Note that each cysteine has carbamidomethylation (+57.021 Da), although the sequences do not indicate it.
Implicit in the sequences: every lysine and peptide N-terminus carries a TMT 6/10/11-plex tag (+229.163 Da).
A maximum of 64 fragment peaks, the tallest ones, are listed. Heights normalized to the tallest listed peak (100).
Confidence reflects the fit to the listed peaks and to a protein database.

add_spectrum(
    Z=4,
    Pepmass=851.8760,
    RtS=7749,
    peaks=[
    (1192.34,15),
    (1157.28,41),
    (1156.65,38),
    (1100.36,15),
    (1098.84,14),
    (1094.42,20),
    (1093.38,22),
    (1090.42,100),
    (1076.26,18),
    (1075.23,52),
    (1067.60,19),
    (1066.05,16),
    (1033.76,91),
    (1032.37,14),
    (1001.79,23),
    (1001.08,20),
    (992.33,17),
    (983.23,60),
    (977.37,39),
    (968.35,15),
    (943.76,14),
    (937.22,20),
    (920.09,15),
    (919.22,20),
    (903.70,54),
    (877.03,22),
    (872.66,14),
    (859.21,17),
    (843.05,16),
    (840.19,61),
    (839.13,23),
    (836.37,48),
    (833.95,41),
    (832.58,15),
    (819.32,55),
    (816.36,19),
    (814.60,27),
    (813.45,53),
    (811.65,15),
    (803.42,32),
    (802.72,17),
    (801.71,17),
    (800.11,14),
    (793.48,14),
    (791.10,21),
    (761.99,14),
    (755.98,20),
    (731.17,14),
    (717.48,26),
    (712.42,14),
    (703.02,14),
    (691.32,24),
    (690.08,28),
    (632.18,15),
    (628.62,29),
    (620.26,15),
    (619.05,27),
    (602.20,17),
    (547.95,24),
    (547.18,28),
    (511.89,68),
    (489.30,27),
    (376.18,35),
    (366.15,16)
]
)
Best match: GCGQINYAYFDS(ph)PTVSVADLSCASDQNR
Posterior probability: 30%
Close rivals: GCGQINYAYFDSPTVS(ph)VADLSCASDQNR, 30%; GCGQINYAYFDSPTVSVADLS(ph)CASDQNR, 15%; GCGQINYAYFDSPT(ph)VSVADLSCASDQNR, 5%
Positional isomers that this scan does not fully resolve.
Fragment annotation, taking the likeliest candidate: 619.05 [y11²⁺ or y5], 632.18 [b4], 937.22 [y8], 943.76 [y17²⁺], 983.23 [b15-H2O²⁺], 992.33 [b15²⁺ or y18-H2O²⁺], 1001.79 [y18²⁺], 1032.37 [y9-H2O], 1075.23 [y19²⁺], 1093.38 [b8], 1156.65 [y20²⁺], 1192.34 [y21²⁺]

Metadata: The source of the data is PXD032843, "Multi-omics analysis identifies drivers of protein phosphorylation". The material is from Mus musculus. Protein digestion was performed with trypsin. Fragmented by CID. Expect fragment mass errors of up to 0.5 m/z.